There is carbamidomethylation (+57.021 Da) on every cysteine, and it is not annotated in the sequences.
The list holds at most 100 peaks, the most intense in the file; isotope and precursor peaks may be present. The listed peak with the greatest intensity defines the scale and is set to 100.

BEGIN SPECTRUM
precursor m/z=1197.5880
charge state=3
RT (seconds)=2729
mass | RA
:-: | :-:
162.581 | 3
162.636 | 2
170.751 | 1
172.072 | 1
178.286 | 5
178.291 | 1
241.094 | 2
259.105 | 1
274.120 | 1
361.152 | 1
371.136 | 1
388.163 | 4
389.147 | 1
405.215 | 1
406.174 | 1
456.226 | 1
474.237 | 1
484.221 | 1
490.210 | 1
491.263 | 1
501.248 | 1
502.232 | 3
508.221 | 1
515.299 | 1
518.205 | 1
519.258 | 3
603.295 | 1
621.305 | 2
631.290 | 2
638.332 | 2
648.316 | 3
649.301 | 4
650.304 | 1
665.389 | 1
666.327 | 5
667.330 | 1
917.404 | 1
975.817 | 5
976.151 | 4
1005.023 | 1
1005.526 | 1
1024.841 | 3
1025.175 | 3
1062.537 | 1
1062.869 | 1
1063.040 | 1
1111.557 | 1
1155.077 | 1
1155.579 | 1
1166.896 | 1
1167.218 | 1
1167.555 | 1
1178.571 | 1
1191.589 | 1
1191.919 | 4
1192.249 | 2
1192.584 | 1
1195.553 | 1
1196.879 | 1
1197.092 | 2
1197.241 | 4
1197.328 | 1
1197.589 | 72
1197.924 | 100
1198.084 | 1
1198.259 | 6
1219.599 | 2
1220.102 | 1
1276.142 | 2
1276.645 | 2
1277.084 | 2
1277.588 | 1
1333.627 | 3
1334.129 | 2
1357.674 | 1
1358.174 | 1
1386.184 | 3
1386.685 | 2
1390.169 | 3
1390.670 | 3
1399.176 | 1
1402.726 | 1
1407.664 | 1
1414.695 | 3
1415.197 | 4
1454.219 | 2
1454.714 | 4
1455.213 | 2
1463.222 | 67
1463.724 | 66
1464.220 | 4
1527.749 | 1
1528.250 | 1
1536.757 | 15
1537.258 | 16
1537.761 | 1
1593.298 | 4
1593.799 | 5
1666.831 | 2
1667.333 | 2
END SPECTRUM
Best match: NGSFLFPGGYIENADLSSYRPITSHSDEYLIK
Posterior probability: 0.90
Modified residues: none | Monoisotopic mass: 3589.7365 Da | Bond coverage: 15 of 31 | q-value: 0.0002 | Protein's organism: Escherichia coli | Observed mass: 3589.742 Da | Order not shown by the fragments: N1-G2, N13-A14, L16-R20, P21-D27, E28-K32
Ions assigned:
y5 665.389
y12 1402.726
y17²⁺ 1005.023
y18²⁺ 1062.537
y20²⁺ 1155.077
y21²⁺ 1219.599
y22²⁺ 1276.142
y23²⁺ 1357.674
y24²⁺ 1386.184
y25²⁺ 1414.695
y26²⁺ 1463.222
y27²⁺ 1536.757
y28²⁺ 1593.298
y29²⁺ 1666.831
y29³⁺ 1111.557
b2 172.072
b3 259.105
b4 406.174
b5 519.258
b6 666.327
y26-H2O²⁺ 1454.219
y27-H2O²⁺ 1527.749
b3-H2O 241.094
b4-H2O 388.163
b4-NH3 389.147
b5-H2O 501.248
b5-NH3 502.232
b6-H2O 648.316
b6-NH3 649.301
a5 491.263
a6 638.332
precursor-H2O³⁺ 1191.589
precursor-NH3³⁺ 1191.919
precursor³⁺ 1197.589
internal-GSFL 405.215
b6-NH3 iso1 650.304
b6 iso1 667.330
y17²⁺ iso1 1005.526
y18²⁺ iso1 1063.040
y20²⁺ iso1 1155.579
precursor-NH3³⁺ iso1 1192.249
precursor-NH3³⁺ iso2 1192.584
precursor³⁺ iso1 1197.924
precursor³⁺ iso2 1198.259
y21²⁺ iso1 1220.102
y22²⁺ iso1 1276.645
y23²⁺ iso1 1358.174
y24²⁺ iso1 1386.685
y25²⁺ iso1 1415.197
y26-H2O²⁺ iso1 1454.714
y26-H2O²⁺ iso2 1455.213
y26²⁺ iso1 1463.724
y26²⁺ iso2 1464.220
y27-H2O²⁺ iso1 1528.250
y27²⁺ iso1 1537.258
y27²⁺ iso2 1537.761
y28²⁺ iso1 1593.799
y29²⁺ iso1 1667.333

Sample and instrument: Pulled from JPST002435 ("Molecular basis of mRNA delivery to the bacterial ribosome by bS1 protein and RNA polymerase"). Sample source (organism): Escherichia coli. Recorded for this sample: fraction: peptide SEC fraction 6. The peptides result from digestion with trypsin. Fragmentation by HCD; spectra measured on Orbitrap Fusion Lumos.